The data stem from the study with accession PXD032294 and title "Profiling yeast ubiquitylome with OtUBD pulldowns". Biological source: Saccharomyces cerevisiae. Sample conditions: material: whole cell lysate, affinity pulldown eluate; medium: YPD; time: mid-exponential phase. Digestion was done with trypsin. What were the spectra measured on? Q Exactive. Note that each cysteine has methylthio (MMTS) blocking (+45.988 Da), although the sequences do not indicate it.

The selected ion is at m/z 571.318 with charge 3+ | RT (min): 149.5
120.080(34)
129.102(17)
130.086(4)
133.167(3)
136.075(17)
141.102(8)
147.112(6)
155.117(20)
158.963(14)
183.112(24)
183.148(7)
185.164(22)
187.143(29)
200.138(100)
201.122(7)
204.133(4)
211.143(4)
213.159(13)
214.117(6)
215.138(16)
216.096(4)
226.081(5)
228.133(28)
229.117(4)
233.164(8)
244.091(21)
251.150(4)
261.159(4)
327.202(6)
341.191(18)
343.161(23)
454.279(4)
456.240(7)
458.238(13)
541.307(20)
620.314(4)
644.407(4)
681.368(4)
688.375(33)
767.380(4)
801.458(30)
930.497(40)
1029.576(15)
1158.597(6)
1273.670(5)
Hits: {"NILVNEVEIFSLHGK": 0.98}
Modifications: none
Chemical formula: C78H126N20O23
Monoisotopic mass: 1710.9305 Da
Species: Saccharomyces cerevisiae
Observed mass: 1710.932 Da
Explained peaks:
120.08: immonium F
129.10: y1-H2O
130.09: y1-NH3
147.11: y1
183.11: int. SL-H2O
185.16: int. LV-CO
200.14: a2
201.12: int. SL
204.13: y2
213.16: int. LV
214.12: int. VN
216.10: int. NE-CO
226.08: int. NE-H2O
228.13: b2
229.12: int. EV
233.16: int. IF-CO
244.09: int. NE
251.15: int. LH
261.16: int. IF
327.20: int. LVN
341.19: y3
343.16: int. VNE
454.28: y4
456.24: int. LVNE
541.31: y5
688.38: y6
801.46: y7
930.50: y8
1029.58: y9